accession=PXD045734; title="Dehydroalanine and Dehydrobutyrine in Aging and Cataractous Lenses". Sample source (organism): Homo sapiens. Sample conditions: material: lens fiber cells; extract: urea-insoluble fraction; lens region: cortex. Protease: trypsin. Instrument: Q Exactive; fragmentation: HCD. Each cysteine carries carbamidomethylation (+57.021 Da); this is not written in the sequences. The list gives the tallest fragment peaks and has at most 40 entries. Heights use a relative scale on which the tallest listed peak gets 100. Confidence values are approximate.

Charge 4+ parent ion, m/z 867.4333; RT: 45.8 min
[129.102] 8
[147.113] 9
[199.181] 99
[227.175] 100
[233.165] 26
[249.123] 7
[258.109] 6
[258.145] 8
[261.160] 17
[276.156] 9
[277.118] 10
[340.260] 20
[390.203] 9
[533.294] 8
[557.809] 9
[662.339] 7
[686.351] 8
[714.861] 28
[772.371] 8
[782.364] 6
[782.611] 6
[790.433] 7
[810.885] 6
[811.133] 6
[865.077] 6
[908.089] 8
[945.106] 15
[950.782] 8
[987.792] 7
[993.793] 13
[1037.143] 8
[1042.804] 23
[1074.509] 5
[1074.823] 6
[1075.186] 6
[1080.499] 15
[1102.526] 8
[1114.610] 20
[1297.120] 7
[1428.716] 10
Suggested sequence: IIIFEQENFQGHSHELN[+0.9840]GPCPNLKETGVEK selected as M+1 (prob. 85%)
Modifications: deamidation on N17 | Theoretical neutral mass: 3464.6671 Da | Bonds covered: 15 of 29 | Taxon: Homo sapiens | Residues whose order the peaks leave open: N8-Q10, G11-N17, P19-C20, P21-L23, T26-V28
Fragment ions:
b2 227.175
a2 199.181
y13^2 714.861
int(IF-CO) 233.165
y27^3 1042.804
y10 1114.610
b3 340.260
int(IF) 261.160
y28^3 1080.499
y26^3 993.793
y13 1428.716
int(FE) 277.118
int(IFE) 390.203
y2 276.156
y1 147.113
y10^2 557.809
y25^3 950.782
y20^2 1102.526
y5 533.294
y1-H2O 129.102
y24^3 908.089
y12^2 686.351
y2-H2O 258.145
int(FE-CO) 249.123
y23^2 1297.120
y7 790.433
y6 662.339
int(EQ) 258.109
y27^4 iso1 782.611
y27^4 782.364
y23^3 865.077